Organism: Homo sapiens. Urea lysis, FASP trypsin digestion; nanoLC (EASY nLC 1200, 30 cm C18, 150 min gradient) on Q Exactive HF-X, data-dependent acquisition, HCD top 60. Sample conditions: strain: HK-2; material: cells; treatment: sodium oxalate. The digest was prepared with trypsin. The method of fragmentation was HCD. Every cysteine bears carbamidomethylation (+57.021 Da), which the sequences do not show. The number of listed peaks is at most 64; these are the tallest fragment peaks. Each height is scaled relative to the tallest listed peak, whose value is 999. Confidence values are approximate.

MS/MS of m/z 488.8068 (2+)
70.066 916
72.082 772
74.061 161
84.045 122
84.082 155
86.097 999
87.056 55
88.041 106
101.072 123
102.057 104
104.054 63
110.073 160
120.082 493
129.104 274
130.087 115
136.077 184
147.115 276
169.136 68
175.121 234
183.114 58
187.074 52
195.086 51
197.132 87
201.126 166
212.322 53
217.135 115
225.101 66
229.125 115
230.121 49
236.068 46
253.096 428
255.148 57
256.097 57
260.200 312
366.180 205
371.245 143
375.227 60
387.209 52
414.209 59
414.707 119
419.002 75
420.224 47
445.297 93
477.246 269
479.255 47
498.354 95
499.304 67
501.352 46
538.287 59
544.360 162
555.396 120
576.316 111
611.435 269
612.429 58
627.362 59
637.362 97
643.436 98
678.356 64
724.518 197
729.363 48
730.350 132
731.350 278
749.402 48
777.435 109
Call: DHIIIIPR
Confidence in the match: very likely
Modified residues: none
Elemental formula: C45H77N13O11
Calculated mass: 975.5866 Da
Precursor error: +12.8 ppm
Matched intensity: 36%
Bonds covered: 4 of 7
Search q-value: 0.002
Species: Homo sapiens
Order not fixed by the main ion series: D1-H2, I5-P7
Identified fragments:
70.066 916 imm. P
72.082 772 n/a
74.061 161 n/a
84.045 122 n/a
84.082 155 n/a
86.097 999 imm. L/I
87.056 55 n/a
88.041 106 a1
101.072 123 n/a
102.057 104 n/a
104.054 63 n/a
110.073 160 imm. H
120.082 493 n/a
129.104 274 n/a
130.087 115 n/a
136.077 184 n/a
147.115 276 n/a
169.136 68 n/a
175.121 234 y1
183.114 58 n/a
187.074 52 n/a
195.086 51 n/a
197.132 87 n/a
201.126 166 n/a
212.322 53 n/a
217.135 115 n/a
225.101 66 a2
229.125 115 n/a
230.121 49 n/a
236.068 46 n/a
253.096 428 b2
255.148 57 y2-NH3
256.097 57 n/a
260.200 312 n/a
366.180 205 b3
371.245 143 n/a
375.227 60 n/a
387.209 52 n/a
414.209 59 n/a
414.707 119 n/a
419.002 75 n/a
420.224 47 n/a
445.297 93 n/a
477.246 269 n/a
479.255 47 n/a
498.354 95 y4
499.304 67 n/a
501.352 46 n/a
538.287 59 n/a
544.360 162 n/a
555.396 120 n/a
576.316 111 n/a
611.435 269 y5
612.429 58 n/a
627.362 59 n/a
637.362 97 n/a
643.436 98 n/a
678.356 64 n/a
724.518 197 y6
729.363 48 n/a
730.350 132 n/a
731.350 278 n/a
749.402 48 n/a
777.435 109 n/a